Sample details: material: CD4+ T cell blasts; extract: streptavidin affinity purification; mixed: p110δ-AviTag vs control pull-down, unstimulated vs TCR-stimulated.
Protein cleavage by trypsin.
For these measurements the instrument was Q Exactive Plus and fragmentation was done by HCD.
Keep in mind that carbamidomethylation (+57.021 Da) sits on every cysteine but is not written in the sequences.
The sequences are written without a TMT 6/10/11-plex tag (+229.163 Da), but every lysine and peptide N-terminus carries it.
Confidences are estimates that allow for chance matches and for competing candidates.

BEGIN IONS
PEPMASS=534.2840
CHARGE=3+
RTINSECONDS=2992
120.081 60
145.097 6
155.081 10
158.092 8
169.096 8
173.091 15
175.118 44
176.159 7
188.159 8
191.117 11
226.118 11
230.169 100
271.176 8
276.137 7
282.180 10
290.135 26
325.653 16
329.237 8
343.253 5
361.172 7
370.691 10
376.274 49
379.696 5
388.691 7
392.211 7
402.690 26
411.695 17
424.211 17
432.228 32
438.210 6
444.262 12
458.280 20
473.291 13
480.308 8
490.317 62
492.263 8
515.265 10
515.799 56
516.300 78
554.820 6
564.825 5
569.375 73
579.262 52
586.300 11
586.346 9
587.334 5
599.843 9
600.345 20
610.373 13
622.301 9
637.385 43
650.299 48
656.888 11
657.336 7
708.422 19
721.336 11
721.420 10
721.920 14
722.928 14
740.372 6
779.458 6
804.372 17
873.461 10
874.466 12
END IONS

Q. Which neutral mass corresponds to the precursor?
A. It comes to 1599.830 Da, via (m/z − 1.00728) × 3.

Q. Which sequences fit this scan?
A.
1. SN[Deamidated]M[Oxidation]AATAAFNK	98%

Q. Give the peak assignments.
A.
intact tag 230.169
y2 490.317
immonium F 120.081
b3 579.262
y1 376.274
b4 650.299
y3 637.385
b2 432.228
y4 708.422
b6-H2O 804.372
y2-NH3 473.291
b4-CH4SO 586.300
b5 721.336
b3-CH4SO 515.265
a4 622.301
b5-CH4SO 657.336
y5 779.458

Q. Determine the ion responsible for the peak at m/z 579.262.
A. m/z 579.262 is b3: the first 3 residues (SNM), charge 1+.

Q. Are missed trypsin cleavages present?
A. Count: 0.